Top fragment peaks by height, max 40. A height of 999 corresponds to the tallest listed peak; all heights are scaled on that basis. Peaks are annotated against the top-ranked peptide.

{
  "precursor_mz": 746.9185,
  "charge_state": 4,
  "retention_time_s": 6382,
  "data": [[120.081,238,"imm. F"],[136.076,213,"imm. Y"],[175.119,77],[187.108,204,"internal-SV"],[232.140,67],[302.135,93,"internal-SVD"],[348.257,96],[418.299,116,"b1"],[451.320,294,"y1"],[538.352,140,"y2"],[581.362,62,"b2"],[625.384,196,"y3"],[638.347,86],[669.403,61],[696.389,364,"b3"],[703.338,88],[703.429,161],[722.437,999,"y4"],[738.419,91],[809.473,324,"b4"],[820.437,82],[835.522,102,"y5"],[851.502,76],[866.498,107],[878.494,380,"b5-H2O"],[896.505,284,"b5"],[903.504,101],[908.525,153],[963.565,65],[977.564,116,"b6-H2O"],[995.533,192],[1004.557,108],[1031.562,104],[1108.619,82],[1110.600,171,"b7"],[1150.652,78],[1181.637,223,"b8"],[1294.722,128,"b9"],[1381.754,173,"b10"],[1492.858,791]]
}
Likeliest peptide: [TMTpro]-IYDLSVDALSPTFYFLLPSSK[TMTpro] (very strong, 99%)
Modified residues: a TMTpro tag on the N-terminus and a TMTpro tag on K21 | Elemental formula: C130[13C]14H220N24[15N]4O39 | Share of listed intensity explained: 64% | Neutral mass: 2983.645 Da | Order not shown by the fragments: V6-D7, P11-L16
Likely interfering peptide: [TMTpro]-VADLYELVQYAGNIIPR, 3+, precursor 746.75. Ions: y1 175.119, y6 669.403, b4 703.429, b5 866.498, y8 903.504, b6 995.533, y9 1031.562, b7 1108.619

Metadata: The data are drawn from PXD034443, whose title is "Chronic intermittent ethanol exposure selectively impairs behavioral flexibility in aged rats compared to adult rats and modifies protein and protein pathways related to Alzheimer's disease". Biological source: Rattus norvegicus. Proteolysis was carried out with trypsin. Mass spectrometer: Q Exactive HF.